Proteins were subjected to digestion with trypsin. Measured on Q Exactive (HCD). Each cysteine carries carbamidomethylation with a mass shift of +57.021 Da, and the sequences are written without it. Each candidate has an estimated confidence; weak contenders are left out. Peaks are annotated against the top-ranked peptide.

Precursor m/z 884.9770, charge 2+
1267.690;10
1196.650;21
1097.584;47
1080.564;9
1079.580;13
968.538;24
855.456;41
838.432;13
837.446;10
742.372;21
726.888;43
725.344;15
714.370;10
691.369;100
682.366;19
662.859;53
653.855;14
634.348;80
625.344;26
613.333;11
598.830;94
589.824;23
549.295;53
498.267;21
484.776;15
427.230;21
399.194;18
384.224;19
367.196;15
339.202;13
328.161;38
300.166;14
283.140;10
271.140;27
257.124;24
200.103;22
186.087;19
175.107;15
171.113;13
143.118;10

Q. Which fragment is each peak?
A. 175.107 = y2+, 186.087 = int AGG, 200.103 = b2+, 257.124 = int AGGA, 271.140 = b3+, 367.196 = b4-NH3+, 384.224 = b4+, 613.333 = b6+, 725.344 = b7-NH3+, 742.372 = b7+, 837.446 = b8-H2O+, 838.432 = b8-NH3+, 855.456 = b8+, 968.538 = b9+, 1079.580 = b10-H2O+, 1080.564 = b10-NH3+, 1097.584 = b10+, 1196.650 = b11+, 1267.690 = b12+

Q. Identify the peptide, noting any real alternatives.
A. QAAITQEILEVAGGAAAVG - 0.99

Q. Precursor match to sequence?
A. That is an error of +1.6 ppm, since the calculated m/z is 884.9756.

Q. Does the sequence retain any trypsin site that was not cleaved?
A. No.

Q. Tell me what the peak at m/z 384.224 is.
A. At m/z 384.224 the ion is b4+, which denotes the first 4 residues (QAAI), charge 1+.